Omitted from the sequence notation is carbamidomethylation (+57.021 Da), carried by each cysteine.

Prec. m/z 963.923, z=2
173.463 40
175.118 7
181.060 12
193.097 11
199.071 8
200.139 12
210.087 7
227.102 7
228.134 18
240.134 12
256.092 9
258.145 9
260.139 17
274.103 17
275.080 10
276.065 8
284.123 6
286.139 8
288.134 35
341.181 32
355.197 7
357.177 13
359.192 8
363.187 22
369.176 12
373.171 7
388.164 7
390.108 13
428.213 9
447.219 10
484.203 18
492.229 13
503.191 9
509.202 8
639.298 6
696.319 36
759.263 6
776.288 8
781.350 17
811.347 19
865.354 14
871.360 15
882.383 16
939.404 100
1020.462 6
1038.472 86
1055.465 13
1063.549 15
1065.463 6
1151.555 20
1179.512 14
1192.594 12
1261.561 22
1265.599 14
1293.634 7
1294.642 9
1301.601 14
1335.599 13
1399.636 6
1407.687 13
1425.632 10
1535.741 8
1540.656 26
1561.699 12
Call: ESGIDCNIVGADGFESEK
Probability correct: 0.99
Mods: only the fixed ones; Molecular formula: C79H123N21O33S; Monoisotopic mass: 1925.8313 Da; Intensity explained: 58%; Backbone bonds with an ion: 13 of 17; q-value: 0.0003; Neutral mass: 1925.831 Da; Order not fixed by the main ion series: E1-G3, S16-K18
Peak annotations: {"b2-H2O": 199.07, "internal NI-CO": 200.14, "internal NI": 228.13, "b3-H2O": 256.09, "y2-H2O": 258.15, "b3": 274.10, "internal CN": 275.08, "internal DC": 276.07, "internal GID": 286.14, "y3": 363.19, "b4-H2O": 369.18, "internal SGID": 373.17, "internal CNI": 388.16, "internal DCN": 390.11, "b5-H2O": 484.20, "y4": 492.23, "internal IDCN": 503.19, "y5": 639.30, "y6": 696.32, "b7-NH3": 759.26, "b7": 776.29, "y7": 811.35, "y8-NH3": 865.35, "b8-H2O": 871.36, "y8": 882.38, "y9": 939.40, "y10-H2O": 1020.46, "y10": 1038.47, "y11": 1151.56, "y12": 1265.60, "y13": 1425.63, "y14": 1540.66}

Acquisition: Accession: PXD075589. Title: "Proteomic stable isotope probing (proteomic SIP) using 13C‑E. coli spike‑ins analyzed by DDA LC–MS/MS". Experimental condition: organism: mouse gut microbiome with Escherichia coli spike-in; material: feces peptides spiked with E. coli peptides; treatment: 13C-labeled E. coli peptide spike-in; dose: 2 atom% 13C. Cleaved with trypsin. Tandem mass spectra were obtained on Orbitrap Fusion by means of HCD fragmentation.